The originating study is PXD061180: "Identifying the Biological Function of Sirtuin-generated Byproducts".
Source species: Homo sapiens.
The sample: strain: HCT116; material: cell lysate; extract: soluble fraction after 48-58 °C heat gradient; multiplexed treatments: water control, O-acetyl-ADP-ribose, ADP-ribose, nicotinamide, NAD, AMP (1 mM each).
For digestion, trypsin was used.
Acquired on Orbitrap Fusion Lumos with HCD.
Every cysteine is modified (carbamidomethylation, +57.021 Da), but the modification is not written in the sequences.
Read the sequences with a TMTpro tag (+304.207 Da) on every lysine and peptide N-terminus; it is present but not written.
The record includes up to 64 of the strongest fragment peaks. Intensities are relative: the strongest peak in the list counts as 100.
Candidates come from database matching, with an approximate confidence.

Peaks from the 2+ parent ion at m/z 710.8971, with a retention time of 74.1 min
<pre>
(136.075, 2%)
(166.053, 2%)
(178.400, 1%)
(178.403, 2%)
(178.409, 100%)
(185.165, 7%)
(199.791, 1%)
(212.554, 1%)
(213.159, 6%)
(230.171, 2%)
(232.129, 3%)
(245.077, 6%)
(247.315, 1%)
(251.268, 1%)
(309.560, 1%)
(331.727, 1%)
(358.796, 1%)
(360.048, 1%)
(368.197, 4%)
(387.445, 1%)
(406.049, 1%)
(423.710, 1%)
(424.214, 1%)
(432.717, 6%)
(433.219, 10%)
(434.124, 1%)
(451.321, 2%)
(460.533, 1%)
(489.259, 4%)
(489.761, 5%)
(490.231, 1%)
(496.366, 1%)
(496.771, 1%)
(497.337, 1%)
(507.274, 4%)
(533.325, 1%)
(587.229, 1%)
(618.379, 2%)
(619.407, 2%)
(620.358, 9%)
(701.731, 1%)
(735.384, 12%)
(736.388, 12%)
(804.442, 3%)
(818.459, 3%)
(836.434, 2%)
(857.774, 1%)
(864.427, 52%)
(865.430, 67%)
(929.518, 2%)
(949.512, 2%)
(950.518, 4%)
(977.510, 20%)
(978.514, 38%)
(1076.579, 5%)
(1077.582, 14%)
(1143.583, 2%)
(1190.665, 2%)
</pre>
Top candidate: SDIDEIVLVGG [0.99]
Modifications: only the fixed ones
Precursor mass error: +1.0 ppm
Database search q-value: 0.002
Precursor neutral mass: 1419.780 Da
Termini: one end was not made by the enzyme
Interpreted peaks: 232.129 (y3), 507.274 (b2), 620.358 (b3), 735.384 (b4), 864.427 (b5), 977.510 (b6), 1076.579 (b7), 489.259 (b2-H2O), 836.434 (a5), 949.512 (a6)